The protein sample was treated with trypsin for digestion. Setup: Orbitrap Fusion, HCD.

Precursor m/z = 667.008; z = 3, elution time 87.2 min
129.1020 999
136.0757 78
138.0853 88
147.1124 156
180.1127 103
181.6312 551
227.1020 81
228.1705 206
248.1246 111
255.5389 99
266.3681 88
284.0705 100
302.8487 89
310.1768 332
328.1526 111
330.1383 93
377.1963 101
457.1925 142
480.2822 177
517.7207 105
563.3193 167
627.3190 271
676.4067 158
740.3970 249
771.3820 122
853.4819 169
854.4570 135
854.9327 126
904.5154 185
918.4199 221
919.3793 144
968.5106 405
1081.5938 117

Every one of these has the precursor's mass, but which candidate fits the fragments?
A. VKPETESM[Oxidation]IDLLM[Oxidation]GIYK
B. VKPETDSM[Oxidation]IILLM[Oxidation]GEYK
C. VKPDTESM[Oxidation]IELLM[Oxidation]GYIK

A. Matched fragment ions of the b and y series: 11 for A, 3 for B and 6 for C.

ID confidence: 99%
Fragment assignments: 147.1124 y1+, 310.1768 y2+, 480.2822 y4+, 627.3190 y5+, 740.3970 y6+, 853.4819 y7+, 968.5106 y8+, 1081.5938 y9+, 228.1705 b2+, 771.3820 b7+, 918.4199 b8+, 129.1020 y1-H2O+, 563.3193 y5-CH4SO+, 904.5154 y8-CH4SO+, 377.1963 b7-H2O++, 227.1020 internal PE, 457.1925 internal PETE, 136.0757 imm(Y)